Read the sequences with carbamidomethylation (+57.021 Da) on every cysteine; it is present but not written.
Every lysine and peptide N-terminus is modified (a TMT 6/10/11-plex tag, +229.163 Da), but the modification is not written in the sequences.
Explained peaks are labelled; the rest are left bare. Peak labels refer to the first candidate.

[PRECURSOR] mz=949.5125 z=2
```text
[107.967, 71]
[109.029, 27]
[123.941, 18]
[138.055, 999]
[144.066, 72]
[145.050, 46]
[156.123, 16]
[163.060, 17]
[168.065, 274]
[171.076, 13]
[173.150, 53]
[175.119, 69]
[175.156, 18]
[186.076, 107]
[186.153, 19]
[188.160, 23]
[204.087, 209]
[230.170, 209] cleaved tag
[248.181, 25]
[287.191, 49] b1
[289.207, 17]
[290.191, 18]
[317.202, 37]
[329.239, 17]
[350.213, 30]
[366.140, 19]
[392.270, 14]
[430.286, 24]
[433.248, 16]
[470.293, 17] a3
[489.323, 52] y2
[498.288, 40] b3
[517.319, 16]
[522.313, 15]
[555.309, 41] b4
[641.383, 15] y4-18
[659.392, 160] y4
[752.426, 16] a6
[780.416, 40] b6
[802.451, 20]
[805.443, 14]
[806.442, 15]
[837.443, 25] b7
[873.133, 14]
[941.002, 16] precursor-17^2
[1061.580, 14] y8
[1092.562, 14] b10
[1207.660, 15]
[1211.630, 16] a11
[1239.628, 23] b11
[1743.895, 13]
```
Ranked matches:
* GPNGPQGPTGFP(ox)GP(ox)K - favoured
Precursor neutral mass: 1897.010 Da

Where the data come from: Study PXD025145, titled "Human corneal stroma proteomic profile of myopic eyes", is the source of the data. Sample from Homo sapiens. Sample details: run type: fraction series; material: corneal stroma tissue (surgical lenticule); clinical group: myopia; tmt channels: low myopia (3 pools) and high myopia (3 pools); fraction: fraction 11. Peptides were produced with trypsin as the protease. MS2 spectra: HCD, acquired on Q Exactive.